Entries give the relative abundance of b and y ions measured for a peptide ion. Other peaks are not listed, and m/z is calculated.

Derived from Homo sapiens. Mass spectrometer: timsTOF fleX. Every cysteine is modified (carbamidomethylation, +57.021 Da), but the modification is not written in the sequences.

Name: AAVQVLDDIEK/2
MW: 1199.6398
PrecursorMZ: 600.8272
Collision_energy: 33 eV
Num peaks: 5
831.446 11 y7
959.504 100 y8
1054.542 12 b10
1058.573 34 y9
1129.610 32 y10

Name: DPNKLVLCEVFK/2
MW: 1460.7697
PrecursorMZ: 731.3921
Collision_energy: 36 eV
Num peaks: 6
894.475 57 y7
940.492 96 b8
1007.559 100 y8
1069.535 46 b9
1135.654 50 y9
1168.603 72 b10

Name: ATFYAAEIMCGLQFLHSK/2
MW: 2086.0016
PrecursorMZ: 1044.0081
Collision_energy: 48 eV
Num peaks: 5
929.520 72 y8
998.465 42 b9
1089.551 100 y9
1158.496 43 b10
1220.591 96 y10